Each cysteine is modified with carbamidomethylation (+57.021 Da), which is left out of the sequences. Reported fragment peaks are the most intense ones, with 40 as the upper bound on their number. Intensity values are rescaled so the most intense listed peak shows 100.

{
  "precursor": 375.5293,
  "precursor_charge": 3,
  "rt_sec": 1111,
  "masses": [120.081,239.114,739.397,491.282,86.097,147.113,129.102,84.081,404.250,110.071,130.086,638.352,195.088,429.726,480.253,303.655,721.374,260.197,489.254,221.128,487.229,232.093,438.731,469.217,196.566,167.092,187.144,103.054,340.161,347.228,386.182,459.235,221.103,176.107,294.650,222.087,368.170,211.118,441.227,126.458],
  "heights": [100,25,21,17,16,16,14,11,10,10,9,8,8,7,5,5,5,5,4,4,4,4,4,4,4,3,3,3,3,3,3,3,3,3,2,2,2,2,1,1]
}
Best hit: FTHTFSGSLK
Assignment confidence: near certain
Formula: C52H77N13O15
Calculated monoisotopic mass: 1123.5662 Da
Intensity explained: 89%
Cleavages seen: 9 of 9
Precursor neutral mass: 1123.566 Da
Order not shown by the fragments: none
Ions assigned:
immonium F	120.081
int TH	239.114
y7	739.397
y5	491.282
immonium L/I	86.097
y1	147.113
y1-H2O	129.102
immonium K-NH3	84.081
y4	404.250
immonium H	110.071
y1-NH3	130.086
y6	638.352
y8-H2O^2	429.726
y9-H2O^2	480.253
y2	260.197
y9^2	489.254
a2	221.128
b4	487.229
int SGS	232.093
y8^2	438.731
b4-H2O	469.217
int THT	340.161
y3	347.228
b3	386.182
a4	459.235
int TH-H2O	221.103
b3-H2O	368.170
int TH-CO	211.118

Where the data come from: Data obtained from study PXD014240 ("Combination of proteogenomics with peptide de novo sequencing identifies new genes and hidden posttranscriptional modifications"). Species: Sordaria macrospora. Peptides were produced with trypsin as the protease.